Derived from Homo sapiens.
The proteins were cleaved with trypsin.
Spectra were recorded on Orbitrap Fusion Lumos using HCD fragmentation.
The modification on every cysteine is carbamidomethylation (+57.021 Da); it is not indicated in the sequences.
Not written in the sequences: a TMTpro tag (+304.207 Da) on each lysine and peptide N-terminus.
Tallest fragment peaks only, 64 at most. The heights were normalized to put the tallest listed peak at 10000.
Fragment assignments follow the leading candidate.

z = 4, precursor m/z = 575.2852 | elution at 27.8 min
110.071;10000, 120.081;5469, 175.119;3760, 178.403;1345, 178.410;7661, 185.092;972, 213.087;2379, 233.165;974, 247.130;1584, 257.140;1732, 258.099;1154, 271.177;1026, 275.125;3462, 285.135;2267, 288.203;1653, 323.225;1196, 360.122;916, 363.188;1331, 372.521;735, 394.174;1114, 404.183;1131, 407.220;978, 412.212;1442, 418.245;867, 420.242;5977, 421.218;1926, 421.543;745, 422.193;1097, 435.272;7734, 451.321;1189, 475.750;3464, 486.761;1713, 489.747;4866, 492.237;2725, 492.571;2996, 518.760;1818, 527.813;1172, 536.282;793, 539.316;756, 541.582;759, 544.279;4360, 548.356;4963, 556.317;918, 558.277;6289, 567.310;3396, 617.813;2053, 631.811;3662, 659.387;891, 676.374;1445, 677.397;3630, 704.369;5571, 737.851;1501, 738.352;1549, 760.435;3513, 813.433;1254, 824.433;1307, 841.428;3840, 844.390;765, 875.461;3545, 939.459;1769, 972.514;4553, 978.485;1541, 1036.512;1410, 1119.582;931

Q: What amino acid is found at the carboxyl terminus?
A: Arginine, symbol R.

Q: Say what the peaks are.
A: 175.119 is y1 +R; 288.203 is y2 +L; 435.272 is y3 +F; 548.356 is y4 +I; 677.397 is y5 +E; 824.433 is y6 +M[Oxidation]; 939.459 is y7 +D; 1036.512 is y8 +P; 518.760 is y8 2+; 420.242 is b1 +D; 567.310 is b2 +F; 704.369 is b3 +H; 841.428 is b4 +H; 421.218 is b4 2+; 978.485 is b5 +H; 489.747 is b5 2+; 558.277 is b6 2+ +H; 372.521 is b6 3+; 631.811 is b7 2+ +F; 421.543 is b7 3+; 737.851 is b9 2+ +PD; 492.237 is b9 3+; 271.177 is y2-NH3; 418.245 is y3-NH3; 659.387 is y5-H2O; 760.435 is y6-CH4SO; 875.461 is y7-CH4SO; 972.514 is y8-CH4SO; 486.761 is y8-CH4SO 2+; 1119.582 is y9-CH4SO; 412.212 is b4-H2O 2+; 539.316 is a2; 676.374 is a3; 813.433 is a4; 185.092 is int(PD-CO); 213.087 is int(PD); 247.130 is int(HH-CO); 257.140 is int(FH-CO); 275.125 is int(HH); 285.135 is int(FH); 360.122 is int(PDM[Oxidation]); 422.193 is int(FHH); 110.071 is imm(H); 120.081 is imm(F); 492.571 is b9 3+ 13C; 738.352 is b9 2+ 13C

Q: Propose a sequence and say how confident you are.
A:
  DFHHHHFPDM[Oxidation]EIFLR	99%

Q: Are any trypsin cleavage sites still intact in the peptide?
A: It has none.

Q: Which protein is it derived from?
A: Carboxypeptidase D (CPD, O75976), residues 500 to 514.